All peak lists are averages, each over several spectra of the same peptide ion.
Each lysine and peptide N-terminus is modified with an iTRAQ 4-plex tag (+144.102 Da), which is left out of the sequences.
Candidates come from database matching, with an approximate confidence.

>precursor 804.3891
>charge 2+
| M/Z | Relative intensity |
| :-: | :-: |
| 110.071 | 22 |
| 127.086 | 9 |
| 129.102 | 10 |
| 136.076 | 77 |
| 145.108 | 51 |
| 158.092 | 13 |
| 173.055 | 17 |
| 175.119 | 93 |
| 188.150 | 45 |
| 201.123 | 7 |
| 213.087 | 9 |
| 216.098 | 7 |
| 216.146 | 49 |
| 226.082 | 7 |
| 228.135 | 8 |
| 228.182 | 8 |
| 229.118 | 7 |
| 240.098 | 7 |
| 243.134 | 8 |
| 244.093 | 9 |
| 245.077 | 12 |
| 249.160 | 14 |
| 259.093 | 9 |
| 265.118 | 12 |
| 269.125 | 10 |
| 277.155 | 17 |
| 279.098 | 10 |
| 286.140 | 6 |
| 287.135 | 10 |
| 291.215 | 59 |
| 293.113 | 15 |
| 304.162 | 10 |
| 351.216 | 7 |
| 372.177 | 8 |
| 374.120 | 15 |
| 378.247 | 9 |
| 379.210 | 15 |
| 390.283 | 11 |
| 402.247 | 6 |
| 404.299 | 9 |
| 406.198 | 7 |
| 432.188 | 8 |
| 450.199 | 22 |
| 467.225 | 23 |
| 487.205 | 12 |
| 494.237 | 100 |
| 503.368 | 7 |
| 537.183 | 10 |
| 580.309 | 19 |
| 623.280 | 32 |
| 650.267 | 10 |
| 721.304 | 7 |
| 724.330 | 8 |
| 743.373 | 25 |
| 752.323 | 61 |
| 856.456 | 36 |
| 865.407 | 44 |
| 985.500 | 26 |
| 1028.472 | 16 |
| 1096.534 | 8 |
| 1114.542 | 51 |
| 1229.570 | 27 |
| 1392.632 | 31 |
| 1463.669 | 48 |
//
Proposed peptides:
1. AYDEELYIYER 99%
Modifications: only the fixed ones; Calculated monoisotopic mass: 1606.7637 Da
Explained peaks: 136.076 is Imm-Y; 145.108 is cleaved tag; 158.092 is y1-NH3; 175.119 is y1; 188.150 is a1; 216.146 is b1; 243.134 is int(EL); 245.077 is int(DE); 249.160 is int(LY-CO); 259.093 is int(EE); 265.118 is int(YE-CO); 277.155 is int(LY); 279.098 is int(YD); 287.135 is y2-NH3; 293.113 is int(YE); 304.162 is y2; 351.216 is a2; 372.177 is int(EEL); 374.120 is int(DEE); 379.210 is b2; 406.198 is int(ELY); 450.199 is y3-NH3; 467.225 is y3; 487.205 is int(DEEL); 494.237 is b3; 537.183 is int(YDEE); 580.309 is y4; 623.280 is b4; 724.330 is a5; 743.373 is y5; 752.323 is b5; 856.456 is y6; 865.407 is b6; 985.500 is y7; 1028.472 is b7; 1096.534 is y8-H2O; 1114.542 is y8; 1229.570 is y9; 1392.632 is y10

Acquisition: Sample species: Plasmodium falciparum. The experiment used HCD for fragmentation.